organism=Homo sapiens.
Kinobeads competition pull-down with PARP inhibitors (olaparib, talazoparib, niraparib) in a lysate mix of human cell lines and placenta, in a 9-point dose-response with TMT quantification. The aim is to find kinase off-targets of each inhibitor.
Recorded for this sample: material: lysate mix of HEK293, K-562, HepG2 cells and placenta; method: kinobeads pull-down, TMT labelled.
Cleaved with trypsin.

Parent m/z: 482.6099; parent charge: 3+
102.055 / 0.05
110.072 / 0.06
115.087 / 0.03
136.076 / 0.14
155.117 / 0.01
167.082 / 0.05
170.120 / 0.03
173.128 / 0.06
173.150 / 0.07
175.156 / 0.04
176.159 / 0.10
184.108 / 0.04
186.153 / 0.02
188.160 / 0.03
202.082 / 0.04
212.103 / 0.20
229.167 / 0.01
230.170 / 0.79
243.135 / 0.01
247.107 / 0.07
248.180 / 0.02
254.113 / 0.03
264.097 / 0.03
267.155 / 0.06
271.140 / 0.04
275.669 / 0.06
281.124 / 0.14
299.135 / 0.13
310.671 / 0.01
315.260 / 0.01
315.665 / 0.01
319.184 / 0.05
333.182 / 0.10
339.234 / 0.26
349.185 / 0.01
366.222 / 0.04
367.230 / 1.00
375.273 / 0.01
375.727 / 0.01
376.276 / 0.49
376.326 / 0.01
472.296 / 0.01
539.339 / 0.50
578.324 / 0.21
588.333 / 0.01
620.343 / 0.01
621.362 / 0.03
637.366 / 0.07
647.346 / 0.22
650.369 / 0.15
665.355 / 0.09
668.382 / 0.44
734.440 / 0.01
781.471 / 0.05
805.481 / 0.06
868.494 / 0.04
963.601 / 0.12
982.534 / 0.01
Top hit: [+229.1629]-HPNSIEYK[+229.1629] - almost certain, 99%
Theoretical neutral mass: 1444.8080 Da
Share of listed intensity explained: 82%
Cleavages seen: 7 of 7
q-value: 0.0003
Organism: Homo sapiens
Neutral mass: 1444.808 Da
Order taken from the database: none
Matched peaks: immonium E at 102.055, immonium H at 110.072, immonium Y at 136.076, PN-28 internal at 184.108, NS internal at 202.082, PN internal at 212.103, cleaved tag at 230.170, IE internal at 243.135, PNS-18 internal at 281.124, PNS internal at 299.135, b4^2+ at 333.182, a1 at 339.234, b1 at 367.230, y1 at 376.276, y2 at 539.339, b3 at 578.324, a4 at 637.366, b4-18 at 647.346, y3-18 at 650.369, b4 at 665.355, y3 at 668.382, y4 at 781.471, y5 at 868.494, y6 at 982.534